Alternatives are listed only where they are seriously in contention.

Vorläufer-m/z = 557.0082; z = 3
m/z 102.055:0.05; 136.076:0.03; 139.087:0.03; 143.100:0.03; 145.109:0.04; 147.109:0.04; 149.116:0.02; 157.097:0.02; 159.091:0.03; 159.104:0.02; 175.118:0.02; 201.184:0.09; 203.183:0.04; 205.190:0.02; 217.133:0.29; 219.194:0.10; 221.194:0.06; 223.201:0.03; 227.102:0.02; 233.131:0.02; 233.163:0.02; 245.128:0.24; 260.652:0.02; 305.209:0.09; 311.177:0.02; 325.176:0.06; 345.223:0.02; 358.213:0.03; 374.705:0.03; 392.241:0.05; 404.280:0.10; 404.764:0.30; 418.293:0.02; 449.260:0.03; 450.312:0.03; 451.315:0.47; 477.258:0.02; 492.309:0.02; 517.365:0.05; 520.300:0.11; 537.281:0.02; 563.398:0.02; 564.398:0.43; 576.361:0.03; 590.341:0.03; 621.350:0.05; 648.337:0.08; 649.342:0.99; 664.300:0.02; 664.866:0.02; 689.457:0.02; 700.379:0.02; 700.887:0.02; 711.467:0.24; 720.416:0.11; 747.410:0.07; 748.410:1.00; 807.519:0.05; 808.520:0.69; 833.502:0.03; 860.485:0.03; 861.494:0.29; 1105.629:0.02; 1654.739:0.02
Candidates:
1) (itraq8)-SGAEVIPFIK(itraq8) (firm)
Mods: an iTRAQ 8-plex tag on the N-terminus and an iTRAQ 8-plex tag on K10 | Calculated mass: 1668.0072 Da | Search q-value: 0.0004 | Source protein: ADP,ATP carrier protein (PTTT1_LOCUS35398, A0A8J9X4J8) | Observed mass: 1668.003 Da
Peak annotations:
748.41  b5
649.34  b4
808.52  y4
451.32  y1
564.40  y2
404.76  y4++
217.13  internal-PF-CO
861.49  b6
711.47  y3
245.13  internal-PF
520.30  b3
720.42  a5
305.21  tag ion
621.35  a4
102.06  E immonium
392.24  b1
358.21  internal-IPF
449.26  b2
833.50  a6
492.31  a3

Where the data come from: The biological source of the sample is Phaeodactylum tricornutum. Sample details: material: cells. Digestion: trypsin. Tandem mass spectra were obtained on LTQ Orbitrap Velos.